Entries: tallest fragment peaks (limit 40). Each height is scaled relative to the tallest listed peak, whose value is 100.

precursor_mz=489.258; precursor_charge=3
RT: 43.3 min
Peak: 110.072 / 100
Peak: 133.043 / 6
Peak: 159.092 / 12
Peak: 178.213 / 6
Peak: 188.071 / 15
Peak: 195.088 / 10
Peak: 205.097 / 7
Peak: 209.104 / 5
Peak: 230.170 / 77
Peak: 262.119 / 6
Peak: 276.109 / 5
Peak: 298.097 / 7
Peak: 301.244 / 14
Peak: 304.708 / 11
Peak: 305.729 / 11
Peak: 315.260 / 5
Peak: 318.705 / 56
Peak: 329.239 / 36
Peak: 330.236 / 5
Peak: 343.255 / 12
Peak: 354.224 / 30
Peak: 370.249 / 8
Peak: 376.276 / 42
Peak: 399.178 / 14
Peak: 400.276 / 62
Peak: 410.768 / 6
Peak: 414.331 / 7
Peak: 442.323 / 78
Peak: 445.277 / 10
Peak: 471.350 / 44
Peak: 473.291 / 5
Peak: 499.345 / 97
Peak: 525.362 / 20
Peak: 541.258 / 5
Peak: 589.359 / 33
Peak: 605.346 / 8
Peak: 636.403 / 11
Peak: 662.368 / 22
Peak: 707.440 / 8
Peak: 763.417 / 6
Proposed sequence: [TMT6plex]-LGVHALSC[Carbamidomethyl]HGW 0.99
Matched intensity: 63%; Organism: Mus musculus; Termini: one end was not made by the enzyme
Peak labels:
- 110.07: immonium H
- 133.04: immonium C(cam)
- 159.09: immonium W
- 195.09: internal-HG
- 205.10: y1
- 209.10: internal-HA
- 230.17: intact tag
- 262.12: y2
- 298.10: internal-C[Carbamidomethyl]H
- 315.26: a1
- 318.71: b4(2+)
- 343.26: b1
- 354.22: b5(2+)
- 399.18: y3
- 400.28: b2
- 410.77: b6(2+)
- 445.28: b7-H2O(2+)
- 471.35: a3
- 499.35: b3
- 636.40: b4
- 707.44: b5

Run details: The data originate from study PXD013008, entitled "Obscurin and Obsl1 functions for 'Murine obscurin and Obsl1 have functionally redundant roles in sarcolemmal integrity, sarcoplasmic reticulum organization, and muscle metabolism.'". The sample was obtained from Mus musculus. Conditions of this sample: run type: fraction series; material: soleus muscle. The digestion used trypsin. Acquisition: HCD on LTQ Orbitrap Elite.